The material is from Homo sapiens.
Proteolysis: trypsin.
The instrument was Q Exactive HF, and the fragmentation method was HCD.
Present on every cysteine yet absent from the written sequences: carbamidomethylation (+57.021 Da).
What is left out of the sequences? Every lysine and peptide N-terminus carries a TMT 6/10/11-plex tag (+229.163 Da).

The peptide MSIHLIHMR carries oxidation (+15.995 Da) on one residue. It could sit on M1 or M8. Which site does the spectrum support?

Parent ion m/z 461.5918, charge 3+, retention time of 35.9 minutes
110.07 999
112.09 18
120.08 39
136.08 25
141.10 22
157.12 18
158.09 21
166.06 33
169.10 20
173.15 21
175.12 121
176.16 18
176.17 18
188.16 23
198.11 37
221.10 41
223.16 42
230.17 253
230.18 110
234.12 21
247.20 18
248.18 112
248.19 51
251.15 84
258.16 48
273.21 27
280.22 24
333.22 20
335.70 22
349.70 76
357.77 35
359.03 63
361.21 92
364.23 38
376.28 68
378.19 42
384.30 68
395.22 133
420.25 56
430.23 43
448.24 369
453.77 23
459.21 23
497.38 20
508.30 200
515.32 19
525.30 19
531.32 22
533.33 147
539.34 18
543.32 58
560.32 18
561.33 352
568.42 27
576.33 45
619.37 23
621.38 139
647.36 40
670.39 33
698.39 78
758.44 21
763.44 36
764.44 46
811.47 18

Modified at M8: MSIHLIHM[Oxidation]R. Compatible with b1 at 361.21, b2 at 448.24 and b3 at 561.33: M8. Not compatible: M1.

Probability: 0.99
Matched peaks:
110.07 immonium H
112.09 immonium R-17
158.09 y1-17
175.12 y1
223.16 int. IH-28
230.17 cleaved tag
251.15 int. IH
258.16 y2-64
333.22 a1
349.70 b4^2
361.21 b1
364.23 int. IHL
395.22 y3-64
420.25 a2
430.23 b2-18
448.24 b2
459.21 y3
508.30 y4-64
533.33 a3
543.32 b3-18
561.33 b3
621.38 y5-64
670.39 a4
698.39 b4
758.44 y6-64
811.47 b5